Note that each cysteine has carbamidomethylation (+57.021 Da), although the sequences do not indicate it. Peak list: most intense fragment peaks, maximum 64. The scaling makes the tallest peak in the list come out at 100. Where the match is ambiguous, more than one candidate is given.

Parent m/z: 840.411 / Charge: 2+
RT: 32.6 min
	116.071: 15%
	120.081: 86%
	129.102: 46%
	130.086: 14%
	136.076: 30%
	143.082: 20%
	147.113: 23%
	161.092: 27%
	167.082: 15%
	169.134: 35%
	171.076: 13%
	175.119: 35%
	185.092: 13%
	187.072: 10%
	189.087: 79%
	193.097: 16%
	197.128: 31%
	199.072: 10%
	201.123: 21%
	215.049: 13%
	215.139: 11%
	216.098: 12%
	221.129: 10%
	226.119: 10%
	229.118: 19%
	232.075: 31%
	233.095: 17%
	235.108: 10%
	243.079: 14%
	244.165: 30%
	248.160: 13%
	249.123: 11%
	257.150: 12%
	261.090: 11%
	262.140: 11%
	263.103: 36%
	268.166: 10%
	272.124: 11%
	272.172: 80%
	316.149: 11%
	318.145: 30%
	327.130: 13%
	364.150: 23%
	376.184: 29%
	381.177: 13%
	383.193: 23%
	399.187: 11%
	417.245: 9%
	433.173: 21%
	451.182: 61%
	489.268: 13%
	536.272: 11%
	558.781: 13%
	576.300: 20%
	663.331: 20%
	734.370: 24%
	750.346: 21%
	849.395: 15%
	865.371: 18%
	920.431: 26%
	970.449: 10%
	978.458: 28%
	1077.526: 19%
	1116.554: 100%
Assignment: STFDLPVADASSLNDK (prob. 99%)
Modified residues: none
Formula: C72H114N18O28
Theoretical neutral mass: 1678.8050 Da
Intensity explained: 61%
Cleavages seen: 12 of 15
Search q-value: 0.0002
Peak assignments: 1116.554 y(11); 120.081 Imm-F; 189.087 b(2); 451.182 b(4); 129.102 y(1)-H2O; 263.103 internal FD; 169.134 internal PV-CO; 197.128 internal PV; 318.145 b(3)-H2O; 376.184 y(3); 161.092 a(2); 920.431 y(9); 734.370 y(7); 147.113 y(1); 383.193 internal PVAD; 364.150 internal TFD; 201.123 internal SL; 433.173 b(4)-H2O; 663.331 y(6); 576.300 y(5); 229.118 internal DL; 849.395 y(8); 130.086 y(1)-NH3; 171.076 b(2)-H2O; 558.781 y(11) 2+; 489.268 y(4); 262.140 y(2); 249.123 internal TF; 268.166 internal PVA; 187.072 internal AD; 221.129 internal TF-CO; 235.108 internal FD-CO

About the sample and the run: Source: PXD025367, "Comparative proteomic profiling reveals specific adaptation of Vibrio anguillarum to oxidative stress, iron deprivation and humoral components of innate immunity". Taxon: Vibrio anguillarum. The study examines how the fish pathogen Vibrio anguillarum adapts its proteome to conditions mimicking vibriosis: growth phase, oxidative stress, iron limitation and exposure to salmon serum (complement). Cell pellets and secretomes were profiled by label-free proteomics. Protein digestion was performed with trypsin. Fragmentation: HCD; instrument: Q Exactive.